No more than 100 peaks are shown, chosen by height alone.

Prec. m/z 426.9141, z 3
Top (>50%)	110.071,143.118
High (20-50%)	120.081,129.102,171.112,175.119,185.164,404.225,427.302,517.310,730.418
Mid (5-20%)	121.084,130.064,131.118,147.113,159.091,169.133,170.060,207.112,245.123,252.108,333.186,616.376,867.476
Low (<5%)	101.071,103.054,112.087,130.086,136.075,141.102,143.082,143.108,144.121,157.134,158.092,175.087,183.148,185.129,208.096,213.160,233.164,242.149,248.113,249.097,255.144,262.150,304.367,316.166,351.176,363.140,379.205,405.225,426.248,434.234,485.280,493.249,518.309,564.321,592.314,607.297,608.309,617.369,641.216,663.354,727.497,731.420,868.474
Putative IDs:
- AVLQHNVLAASR, probability 99%
Modified residues: none
Formula: C55H95N19O16
Monoisotopic mass: 1277.7204 Da
Intensity explained: 64%
Backbone bonds with an ion: 9 of 11
Measured neutral mass: 1277.720 Da
Order not fixed by the main ion series: A1-V2, L3-Q4
Matched peaks:
* 101.07 = immonium Q
* 110.07 = immonium H
* 112.09 = immonium R-NH3
* 143.08 = int. AA
* 143.12 = a2
* 144.12 = a2 M+1
* 157.13 = int. LA-CO
* 158.09 = y1-NH3
* 171.11 = b2
* 175.12 = y1
* 185.13 = int. LA
* 185.16 = int. VL-CO
* 213.16 = int. VL
* 242.15 = int. LQ
* 245.12 = y2-NH3
* 252.11 = int. HN
* 262.15 = y2
* 333.19 = y3
* 351.18 = int. HNV
* 379.21 = int. LQH
* 404.23 = y4
* 405.23 = y4 M+1
* 493.25 = int. LQHN
* 517.31 = y5
* 518.31 = y5 M+1
* 616.38 = y6
* 663.35 = b6
* 730.42 = y7
* 731.42 = y7 M+1
* 867.48 = y8
* 868.47 = y8 M+1

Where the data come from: Sample organism: Prorocentrum donghaiense. The sample: material: cells (field phytoplankton); setting: coastal sea, dinoflagellate bloom area; extract: tryptic peptides, high-pH reversed-phase fraction. Peptides were produced with trypsin as the protease. Spectra were recorded on Q Exactive HF using HCD fragmentation.